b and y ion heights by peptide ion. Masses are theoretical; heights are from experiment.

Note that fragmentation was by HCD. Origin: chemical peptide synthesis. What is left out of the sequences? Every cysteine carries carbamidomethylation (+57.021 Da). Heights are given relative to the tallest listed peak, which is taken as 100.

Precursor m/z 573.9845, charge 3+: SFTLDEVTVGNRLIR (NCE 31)
175.119 8 y(1)
235.108 14 b(2)
336.155 6 b(3)
414.264 1 y(7)++
464.788 5 y(8)++
514.322 9 y(9)++
578.844 20 y(10)++
636.357 57 y(11)++
692.899 35 y(12)++
743.423 100 y(13)++
816.957 2 y(14)++

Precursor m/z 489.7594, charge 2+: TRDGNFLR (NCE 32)
175.119 100 y(1)
258.156 11 b(2)
288.203 11 y(2)
373.183 22 b(3)
435.271 11 y(3)
439.236 17 y(7)++
544.247 33 b(5)
606.336 61 y(5)
691.316 67 b(6)
721.363 94 y(6)
804.400 33 b(7)

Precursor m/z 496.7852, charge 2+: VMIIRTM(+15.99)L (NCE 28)
132.102 7 y(1)
231.116 31 b(2)
279.137 2 y(2)
344.200 5 b(3)
380.185 1 y(3)
381.731 5 y(6)++
447.251 2 y(7)++
536.286 11 y(4)
613.385 2 b(5)
649.370 41 y(5)
714.433 2 b(6)
762.454 100 y(6)
861.469 2 b(7)
893.495 23 y(7)

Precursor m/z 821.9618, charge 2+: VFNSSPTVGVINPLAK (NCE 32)
147.113 4 y(1)
218.150 9 y(2)
247.144 39 b(2)
331.234 2 y(3)
361.187 23 b(3)
428.287 46 y(4)
448.219 6 b(4)
535.251 4 b(5)
542.330 31 y(5)
554.840 14 y(11)++
598.356 2 y(12)++
655.414 22 y(6)
754.482 7 y(7)
811.504 57 y(8)
832.420 1 b(8)
910.572 15 y(9)
1011.620 10 y(10)
1108.672 100 y(11)
1195.704 16 y(12)
1282.737 11 y(13)
1396.779 8 y(14)

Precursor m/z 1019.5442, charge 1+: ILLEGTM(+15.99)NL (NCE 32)
132.102 2 y(1)
227.175 100 b(2)
246.145 16 y(2)
340.259 36 b(3)
393.180 77 y(3)
494.228 30 y(4)
526.324 5 b(5)
551.249 23 y(5)
627.371 16 b(6)
680.292 28 y(6)
774.407 12 b(7)
793.376 37 y(7)
888.450 11 b(8)
906.460 6 y(8)

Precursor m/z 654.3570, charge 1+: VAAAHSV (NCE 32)
171.113 13 b(2)
205.118 3 y(2)
242.150 27 b(3)
313.187 11 b(4)
342.177 100 y(3)
413.214 20 y(4)
450.246 78 b(5)
484.251 19 y(5)
537.278 50 b(6)
555.289 22 y(6)

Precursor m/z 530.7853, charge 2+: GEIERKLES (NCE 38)
106.050 23 y(1)
187.071 80 b(2)
235.092 8 y(2)
300.155 14 b(3)
381.211 5 y(6)++
413.743 41 b(7)++
437.753 33 y(7)++
476.271 8 y(4)
478.264 35 b(8)++
502.275 4 y(8)++
585.299 29 b(5)
632.373 35 y(5)
713.394 100 b(6)
761.415 100 y(6)
826.478 23 b(7)
874.499 96 y(7)
955.521 5 b(8)

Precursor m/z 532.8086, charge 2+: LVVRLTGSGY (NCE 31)
182.081 97 y(1)
213.160 46 b(2)
239.103 76 y(2)
312.228 2 b(3)
326.135 9 y(3)
383.156 6 y(4)
413.761 1 b(8)++
442.272 1 b(9)++
468.329 13 b(4)
484.204 5 y(5)
581.413 10 b(5)
597.288 2 y(6)
682.461 23 b(6)
739.482 17 b(7)
753.389 15 y(7)
826.515 38 b(8)
852.457 100 y(8)
883.536 55 b(9)
951.526 15 y(9)

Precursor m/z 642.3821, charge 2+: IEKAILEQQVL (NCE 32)
132.102 32 y(1)
231.170 61 y(2)
243.134 51 b(2)
359.229 12 y(3)
371.229 12 b(3)
399.242 9 b(7)++
442.266 58 b(4)
463.271 52 b(8)++
487.287 8 y(4)
527.301 38 b(9)++
555.350 100 b(5)
576.835 8 b(10)++
616.330 3 y(5)
668.434 63 b(6)
797.477 60 b(7)
925.535 59 b(8)
1041.630 13 y(9)
1053.594 87 b(9)
1152.662 8 b(10)
1170.673 6 y(10)

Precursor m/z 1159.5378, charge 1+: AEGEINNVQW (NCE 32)
201.087 32 b(2)
258.108 26 b(3)
333.156 39 y(2)
387.151 100 b(4)
432.224 8 y(3)
500.235 40 b(5)
614.278 41 b(6)
728.321 51 b(7)
827.389 69 b(8)

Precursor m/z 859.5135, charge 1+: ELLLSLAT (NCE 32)
191.103 8 y(2)
243.134 92 b(2)
356.218 100 b(3)
469.302 14 b(4)
556.334 26 b(5)
669.418 6 b(6)

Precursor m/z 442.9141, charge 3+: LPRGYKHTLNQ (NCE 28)
147.076 56 y(1)
261.119 16 y(2)
374.203 3 y(3)
426.746 6 b(7)++
477.269 31 b(8)++
533.811 51 b(9)++
587.330 4 b(5)
590.833 100 b(10)++
607.325 22 y(10)++
715.425 9 b(6)
852.484 4 b(7)
953.532 9 b(8)

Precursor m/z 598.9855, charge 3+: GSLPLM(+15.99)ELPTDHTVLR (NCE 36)
145.061 3 b(2)
175.119 12 y(1)
258.145 1 b(3)
288.203 4 y(2)
313.193 8 y(5)++
370.706 2 y(6)++
387.271 6 y(3)
421.230 4 y(7)++
469.756 32 y(8)++
488.319 16 y(4)
526.298 9 y(9)++
590.820 4 y(10)++
625.378 35 y(5)
664.337 8 y(11)++
720.879 5 y(12)++
740.405 9 y(6)
769.406 5 y(13)++
841.453 10 y(7)
938.505 100 y(8)
1051.589 12 y(9)
1180.632 11 y(10)